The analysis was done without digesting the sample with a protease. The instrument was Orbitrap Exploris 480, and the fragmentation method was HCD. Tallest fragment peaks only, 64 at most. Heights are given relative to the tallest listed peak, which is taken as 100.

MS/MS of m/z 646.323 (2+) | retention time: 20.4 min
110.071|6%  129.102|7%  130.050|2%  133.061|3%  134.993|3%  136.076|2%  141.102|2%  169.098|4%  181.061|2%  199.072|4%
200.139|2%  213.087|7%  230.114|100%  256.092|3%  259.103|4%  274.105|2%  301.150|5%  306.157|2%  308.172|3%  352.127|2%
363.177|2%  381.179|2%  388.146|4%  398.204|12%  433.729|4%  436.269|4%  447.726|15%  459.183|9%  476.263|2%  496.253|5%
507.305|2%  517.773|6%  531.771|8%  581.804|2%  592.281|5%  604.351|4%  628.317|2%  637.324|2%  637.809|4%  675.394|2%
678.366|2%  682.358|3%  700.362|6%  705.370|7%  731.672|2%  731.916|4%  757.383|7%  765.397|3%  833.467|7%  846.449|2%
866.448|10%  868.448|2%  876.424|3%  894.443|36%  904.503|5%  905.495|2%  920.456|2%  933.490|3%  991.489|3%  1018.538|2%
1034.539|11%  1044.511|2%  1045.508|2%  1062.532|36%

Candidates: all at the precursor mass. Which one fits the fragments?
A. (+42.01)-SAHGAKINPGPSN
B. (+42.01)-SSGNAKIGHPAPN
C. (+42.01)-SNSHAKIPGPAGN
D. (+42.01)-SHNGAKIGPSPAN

Final answer: B, (+42.01)-SSGNAKIGHPAPN.

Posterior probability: 99%
Peak labels: immonium H at 110.071 | b1 at 130.050 | y1 at 133.061 | internal PA-CO at 141.102 | internal PA at 169.098 | b2-H2O at 199.072 | internal AK at 200.139 | y2-NH3 at 213.087 | y2 at 230.114 | b3-H2O at 256.092 | internal SGN at 259.103 | b3 at 274.105 | y3 at 301.150 | internal HPA at 306.157 | internal IGH at 308.172 | internal GHPA at 363.177 | y4-NH3 at 381.179 | b4 at 388.146 | y4 at 398.204 | internal KIGH at 436.269 | b9 2+ at 447.726 | b5 at 459.183 | b10 2+ at 496.253 | b11 2+ at 531.771 | y12 2+ at 581.804 | y6 at 592.281 | precursor-H2O 2+ at 637.324 | precursor-NH3 2+ at 637.809 | b7-H2O at 682.358 | b7 at 700.362 | y7 at 705.370 | b8 at 757.383 | y8 at 833.467 | a9 at 866.448 | b9-H2O at 876.424 | b9 at 894.443 | y9 at 904.503 | b10 at 991.489 | y10 at 1018.538 | a11 at 1034.539 | b11-H2O at 1044.511 | b11-NH3 at 1045.508 | b11 at 1062.532